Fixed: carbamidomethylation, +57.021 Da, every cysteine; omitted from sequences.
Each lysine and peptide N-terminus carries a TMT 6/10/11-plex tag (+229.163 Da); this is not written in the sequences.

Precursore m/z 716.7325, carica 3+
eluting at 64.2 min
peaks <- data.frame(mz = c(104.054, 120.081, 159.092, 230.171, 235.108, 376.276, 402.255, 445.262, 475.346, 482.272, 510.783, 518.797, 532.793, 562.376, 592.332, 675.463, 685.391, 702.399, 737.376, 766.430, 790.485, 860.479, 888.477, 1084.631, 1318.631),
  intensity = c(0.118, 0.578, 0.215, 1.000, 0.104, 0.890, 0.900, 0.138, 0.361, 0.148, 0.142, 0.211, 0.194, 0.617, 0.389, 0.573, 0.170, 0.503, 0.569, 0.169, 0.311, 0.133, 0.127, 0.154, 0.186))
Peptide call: KTDCTFFDLSVK
Match confidence: firm
Monoisotopic mass: 2147.1905 Da
Precursor mass error: -6.9 ppm
Matched intensity: 71%
Bond coverage: 8 of 11
Fragment assignments: 376.276 y1, 475.346 y2, 562.376 y3, 675.463 y4, 790.485 y5, 1084.631 y7, 402.255 b3 2+, 482.272 b4 2+, 532.793 b5 2+, 737.376 b8 2+, 120.081 immonium F, 230.171 tag ion

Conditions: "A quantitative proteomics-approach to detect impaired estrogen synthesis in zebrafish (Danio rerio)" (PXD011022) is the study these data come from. Taxonomy: Danio rerio. Recorded for this sample: material: liver; time: 21 days exposure. Peptides were generated by digestion with trypsin. The peptides were measured on Q Exactive.